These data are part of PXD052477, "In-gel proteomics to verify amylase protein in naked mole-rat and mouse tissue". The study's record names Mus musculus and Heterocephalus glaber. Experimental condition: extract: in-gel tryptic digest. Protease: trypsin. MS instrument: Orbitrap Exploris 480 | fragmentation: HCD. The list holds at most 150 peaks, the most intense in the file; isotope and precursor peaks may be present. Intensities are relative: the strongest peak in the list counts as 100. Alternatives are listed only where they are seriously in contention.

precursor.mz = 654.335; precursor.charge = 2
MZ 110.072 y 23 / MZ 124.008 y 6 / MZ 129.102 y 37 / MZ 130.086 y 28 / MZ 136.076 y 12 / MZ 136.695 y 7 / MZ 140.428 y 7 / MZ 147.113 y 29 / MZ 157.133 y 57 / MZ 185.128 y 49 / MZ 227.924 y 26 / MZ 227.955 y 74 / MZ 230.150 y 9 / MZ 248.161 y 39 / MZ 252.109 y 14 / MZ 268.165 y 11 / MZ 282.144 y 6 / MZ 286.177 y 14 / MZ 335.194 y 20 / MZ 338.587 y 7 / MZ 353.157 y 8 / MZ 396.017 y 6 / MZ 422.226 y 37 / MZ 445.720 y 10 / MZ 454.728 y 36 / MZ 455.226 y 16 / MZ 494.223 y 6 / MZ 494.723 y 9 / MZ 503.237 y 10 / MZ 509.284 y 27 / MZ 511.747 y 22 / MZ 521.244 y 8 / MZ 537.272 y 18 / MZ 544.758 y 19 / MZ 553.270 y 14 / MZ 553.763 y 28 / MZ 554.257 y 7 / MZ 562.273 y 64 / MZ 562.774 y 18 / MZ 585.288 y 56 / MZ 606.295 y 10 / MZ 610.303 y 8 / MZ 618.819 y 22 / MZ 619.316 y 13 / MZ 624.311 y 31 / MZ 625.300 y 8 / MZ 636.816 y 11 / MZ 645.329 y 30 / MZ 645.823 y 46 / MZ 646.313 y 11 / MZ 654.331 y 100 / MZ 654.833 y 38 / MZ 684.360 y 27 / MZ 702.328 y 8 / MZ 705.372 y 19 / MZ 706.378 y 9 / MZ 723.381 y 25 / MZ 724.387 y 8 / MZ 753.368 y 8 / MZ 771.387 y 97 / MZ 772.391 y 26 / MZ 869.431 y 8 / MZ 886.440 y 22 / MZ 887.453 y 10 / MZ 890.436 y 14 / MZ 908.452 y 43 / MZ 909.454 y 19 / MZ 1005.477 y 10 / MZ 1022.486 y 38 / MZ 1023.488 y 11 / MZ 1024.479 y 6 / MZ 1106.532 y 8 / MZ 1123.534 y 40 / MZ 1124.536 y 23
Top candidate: ALTNHSVYSSTK
Chance of being right: 99%
Modified residues: none
Elemental formula: C56H90N16O20
Calculated mass: 1306.6517 Da
Share of listed intensity explained: 86%
Bonds covered: 11 of 11
Neutral mass: 1306.655 Da
Residues whose order the peaks leave open: none
Interpreted peaks:
110.072: H immonium
129.102: y1-H2O
130.086: y1-NH3
136.076: Y immonium
147.113: y1
157.133: a2
185.128: b2
230.150: y2-H2O
248.161: y2
252.109: int. NH
268.165: b3-H2O
286.177: b3
335.194: y3
353.157: int. TNH
422.226: y4
445.720: y8-H2O²⁺
454.728: y8²⁺
455.226: y8²⁺ isotope
503.237: y9-NH3²⁺
509.284: a5
511.747: y9²⁺
537.272: b5
553.270: y10-H2O²⁺
553.763: y10-NH3²⁺
562.273: y10²⁺
562.774: y10²⁺ isotope
585.288: y5
606.295: b6-H2O
610.303: y11-NH3²⁺
618.819: y11²⁺
619.316: y11²⁺ isotope
624.311: b6
645.329: p-H2O²⁺
645.823: p-NH3²⁺
654.331: p²⁺
654.833: p²⁺ isotope
684.360: y6
705.372: b7-H2O
706.378: b7-H2O isotope
723.381: b7
724.387: b7 isotope
753.368: y7-H2O
771.387: y7
772.391: y7 isotope
869.431: b8-NH3
886.440: b8
890.436: y8-H2O
908.452: y8
909.454: y8 isotope
1005.477: y9-NH3
1022.486: y9
1023.488: y9 isotope
1106.532: y10-NH3
1123.534: y10
1124.536: y10 isotope